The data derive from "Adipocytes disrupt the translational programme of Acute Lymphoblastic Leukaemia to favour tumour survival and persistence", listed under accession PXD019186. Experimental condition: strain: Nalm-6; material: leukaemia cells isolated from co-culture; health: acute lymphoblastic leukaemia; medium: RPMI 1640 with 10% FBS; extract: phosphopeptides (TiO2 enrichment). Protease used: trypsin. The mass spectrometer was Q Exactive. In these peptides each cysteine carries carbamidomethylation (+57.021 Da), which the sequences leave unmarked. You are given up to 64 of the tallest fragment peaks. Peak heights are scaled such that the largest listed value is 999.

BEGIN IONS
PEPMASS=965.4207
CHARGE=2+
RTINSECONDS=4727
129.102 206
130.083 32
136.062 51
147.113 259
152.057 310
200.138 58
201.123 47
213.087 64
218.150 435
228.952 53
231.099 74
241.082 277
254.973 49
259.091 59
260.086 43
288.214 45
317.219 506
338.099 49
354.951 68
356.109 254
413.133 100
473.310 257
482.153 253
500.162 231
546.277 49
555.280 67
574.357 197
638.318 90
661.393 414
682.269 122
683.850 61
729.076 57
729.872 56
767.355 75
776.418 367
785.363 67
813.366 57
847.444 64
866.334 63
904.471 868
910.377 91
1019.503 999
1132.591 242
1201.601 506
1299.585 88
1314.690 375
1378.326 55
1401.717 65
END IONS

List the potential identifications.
{"EEDGSLS(ph)LDGADSTGVVAK": 0.99}

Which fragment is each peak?
* 129.102 = y1-H2O
* 147.113 = y1
* 200.138 = y2-H2O
* 201.123 = y2-NH3
* 218.150 = y2
* 231.099 = a2
* 241.082 = b2-H2O
* 259.091 = b2
* 260.086 = internal DGS
* 317.219 = y3
* 356.109 = b3-H2O
* 413.133 = b4-H2O
* 473.310 = y5
* 500.162 = b5-H2O
* 574.357 = y6
* 661.393 = y7
* 729.872 = y16-H3PO4^2
* 776.418 = y8
* 813.366 = b8-H3PO4
* 847.444 = y9
* 904.471 = y10
* 1019.503 = y11
* 1132.591 = y12
* 1201.601 = y13-H3PO4
* 1299.585 = y13
* 1314.690 = y14-H3PO4
* 1401.717 = y15-H3PO4